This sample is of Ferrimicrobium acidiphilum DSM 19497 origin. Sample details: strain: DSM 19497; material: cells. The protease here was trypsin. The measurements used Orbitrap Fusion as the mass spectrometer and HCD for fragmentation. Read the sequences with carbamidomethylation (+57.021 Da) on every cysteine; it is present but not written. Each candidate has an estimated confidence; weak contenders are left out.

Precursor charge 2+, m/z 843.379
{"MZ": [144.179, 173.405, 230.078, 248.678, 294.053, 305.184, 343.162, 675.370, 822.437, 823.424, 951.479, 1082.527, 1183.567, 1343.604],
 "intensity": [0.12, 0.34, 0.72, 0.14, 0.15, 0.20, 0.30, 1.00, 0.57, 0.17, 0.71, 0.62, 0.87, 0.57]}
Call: DNLCTMEFPTTAASK
Match confidence: 0.99
Formula: C70H112N18O26S2
Intensity explained: 86%
Bonds covered: 8 of 14
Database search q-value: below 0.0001
Taxon: Ferrimicrobium acidiphilum
Measured neutral mass: 1684.743 Da
Fragment annotation: 230.078 [b2], 305.184 [y3], 343.162 [b3], 675.370 [y7], 822.437 [y8], 951.479 [y9], 1082.527 [y10], 1183.567 [y11], 1343.604 [y12]